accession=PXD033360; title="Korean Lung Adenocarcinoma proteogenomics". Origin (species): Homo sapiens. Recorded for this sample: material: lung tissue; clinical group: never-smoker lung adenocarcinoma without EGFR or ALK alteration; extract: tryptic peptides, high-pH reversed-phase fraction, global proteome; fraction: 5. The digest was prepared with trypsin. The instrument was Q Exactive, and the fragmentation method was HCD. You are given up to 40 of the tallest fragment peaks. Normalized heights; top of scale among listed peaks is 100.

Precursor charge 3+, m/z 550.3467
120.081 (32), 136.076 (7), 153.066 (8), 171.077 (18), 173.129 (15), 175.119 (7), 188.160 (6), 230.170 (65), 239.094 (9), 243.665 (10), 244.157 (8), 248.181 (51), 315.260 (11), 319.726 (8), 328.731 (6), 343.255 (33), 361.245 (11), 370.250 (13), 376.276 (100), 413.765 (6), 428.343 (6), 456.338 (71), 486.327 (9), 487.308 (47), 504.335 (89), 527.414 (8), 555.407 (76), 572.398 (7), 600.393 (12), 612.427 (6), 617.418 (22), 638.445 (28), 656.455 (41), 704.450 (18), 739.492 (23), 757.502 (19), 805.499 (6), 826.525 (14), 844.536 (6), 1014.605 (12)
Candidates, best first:
1. [+229.1629]-LLVTTSTSLQK[+229.1629], probability 99%
Modifications: a TMT 6/10/11-plex tag on the N-terminus and a TMT 6/10/11-plex tag on K11; Precursor error: +0.4 ppm; Backbone bonds with an ion: 10 of 10; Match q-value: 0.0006; Protein: Huntingtin-interacting protein 1-related protein (HIP1R, O75146); Residues: 836-846; Organism: Homo sapiens; Precursor neutral mass: 1648.018 Da; Residues whose order the peaks leave open: none
Explained peaks:
376.28 y1
504.34 y2
555.41 b3
456.34 b2
230.17 tag ion
487.31 y2-17
656.46 b4
343.26 b1
638.45 b4-18
739.49 b5-18
617.42 y3
757.50 b5
704.45 y4
826.53 b6-18
600.39 y3-17
1014.61 b8-18
315.26 a1
486.33 y2-18
244.16 y2-17^2
527.41 a3
844.54 b6
805.50 y5
428.34 a2